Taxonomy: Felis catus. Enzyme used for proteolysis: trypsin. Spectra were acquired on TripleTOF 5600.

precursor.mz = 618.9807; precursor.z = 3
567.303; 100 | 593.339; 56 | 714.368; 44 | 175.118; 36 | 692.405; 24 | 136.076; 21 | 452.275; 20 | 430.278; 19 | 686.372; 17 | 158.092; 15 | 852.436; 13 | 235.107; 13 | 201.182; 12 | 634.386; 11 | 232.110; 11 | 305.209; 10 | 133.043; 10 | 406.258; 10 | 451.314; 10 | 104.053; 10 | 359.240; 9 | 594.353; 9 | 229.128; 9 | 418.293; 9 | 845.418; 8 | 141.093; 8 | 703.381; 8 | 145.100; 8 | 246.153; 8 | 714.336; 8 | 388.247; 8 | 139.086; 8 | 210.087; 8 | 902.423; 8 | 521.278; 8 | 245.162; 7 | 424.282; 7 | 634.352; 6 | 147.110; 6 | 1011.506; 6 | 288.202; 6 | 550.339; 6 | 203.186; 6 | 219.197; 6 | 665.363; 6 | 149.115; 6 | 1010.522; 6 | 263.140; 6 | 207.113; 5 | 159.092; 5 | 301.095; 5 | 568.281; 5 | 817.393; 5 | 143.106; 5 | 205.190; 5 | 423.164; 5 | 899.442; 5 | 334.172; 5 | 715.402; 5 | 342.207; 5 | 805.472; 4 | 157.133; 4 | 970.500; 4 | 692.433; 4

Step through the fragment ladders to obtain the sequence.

Precursor record: m/z 618.9807 | charge 3+ | neutral mass 1853.920 Da.

In the y series, reading runs from the C-terminus and begins at water plus a proton (19.018):
y1 175.118: +156.100 = R
y2 246.153: +71.035 = A
y3 359.240: +113.087 = L/I
y4 430.278: +71.038 = A
y5 593.339: +163.061 = Y
y6 692.405: +99.066 = V
y7 852.436: +160.031 = C(+57.02)
y9 1010.522: +158.086 = maybe A + S, or G + T; order not shown
Intact peptide (MH+) less the final y ion: 844.41 = residues not identified by this step

b series, read from the N-terminus, starting from a proton (1.007):
b1 452.275: +451.268 = F with the terminal +304.21
b2 567.303: +115.028 = D
b3 714.368: +147.065 = F
b4 845.418: +131.050 = M
b5 902.423: +57.005 = G

From b 902.423, y 852.436 and the neutral mass: 101.08 = T

The spectrum is assigned to [iTRAQ8plex]-FDFMGTC[Carbamidomethyl]VYALAR, calculated mass 1853.911 Da. The masses do not tell L from I, so that choice is not read from the ladders.

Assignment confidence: 0.90
Identified fragments:
immonium M 104.05
immonium C(cam) 133.04
immonium Y 136.08
y1-17 158.09
y1 175.12
int. YA-28 207.11
y2-17 229.13
int. YA 235.11
y2 246.15
int. VY 263.14
tag ion 305.21
int. VYA 334.17
y3-17 342.21
y3 359.24
a1 424.28
y4 430.28
b1 452.28
b2 567.30
y5 593.34
a3 686.37
y6 692.41
b3 714.37
b4 845.42
y7 852.44
b5 902.42
y9 1010.52